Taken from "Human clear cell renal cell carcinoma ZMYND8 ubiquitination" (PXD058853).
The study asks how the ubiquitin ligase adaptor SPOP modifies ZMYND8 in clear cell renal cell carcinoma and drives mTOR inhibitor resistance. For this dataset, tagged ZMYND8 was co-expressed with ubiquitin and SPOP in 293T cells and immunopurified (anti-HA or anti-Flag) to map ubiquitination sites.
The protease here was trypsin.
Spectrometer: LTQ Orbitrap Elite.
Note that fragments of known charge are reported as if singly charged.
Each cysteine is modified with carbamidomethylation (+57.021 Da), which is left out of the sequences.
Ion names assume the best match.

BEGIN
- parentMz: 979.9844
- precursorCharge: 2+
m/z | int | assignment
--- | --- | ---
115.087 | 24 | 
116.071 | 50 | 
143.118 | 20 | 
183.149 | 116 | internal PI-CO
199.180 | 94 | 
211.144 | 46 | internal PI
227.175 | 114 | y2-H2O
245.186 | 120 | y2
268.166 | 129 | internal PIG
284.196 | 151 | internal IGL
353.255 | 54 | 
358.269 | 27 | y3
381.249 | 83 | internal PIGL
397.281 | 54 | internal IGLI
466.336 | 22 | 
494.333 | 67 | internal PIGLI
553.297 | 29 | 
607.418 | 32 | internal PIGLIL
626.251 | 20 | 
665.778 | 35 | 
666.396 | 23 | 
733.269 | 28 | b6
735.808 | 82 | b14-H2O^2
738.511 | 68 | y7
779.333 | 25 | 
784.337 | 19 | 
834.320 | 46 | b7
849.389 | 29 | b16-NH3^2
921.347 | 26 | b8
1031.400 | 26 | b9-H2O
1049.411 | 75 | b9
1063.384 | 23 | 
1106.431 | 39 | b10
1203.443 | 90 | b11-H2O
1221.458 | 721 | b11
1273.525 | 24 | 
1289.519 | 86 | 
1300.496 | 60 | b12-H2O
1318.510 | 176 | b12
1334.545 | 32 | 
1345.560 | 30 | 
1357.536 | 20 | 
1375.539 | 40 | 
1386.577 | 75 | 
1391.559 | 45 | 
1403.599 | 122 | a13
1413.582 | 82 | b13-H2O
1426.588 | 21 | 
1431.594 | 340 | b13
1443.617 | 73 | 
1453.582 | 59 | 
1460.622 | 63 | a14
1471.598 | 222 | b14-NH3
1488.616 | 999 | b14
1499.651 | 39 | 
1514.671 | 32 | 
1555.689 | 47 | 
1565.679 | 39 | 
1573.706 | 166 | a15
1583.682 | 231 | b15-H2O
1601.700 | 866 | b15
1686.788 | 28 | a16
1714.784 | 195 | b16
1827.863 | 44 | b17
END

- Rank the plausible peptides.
  SANYCHTSQGDPIGLILL
Reliability: 99%

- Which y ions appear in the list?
  y2, y3 and y7.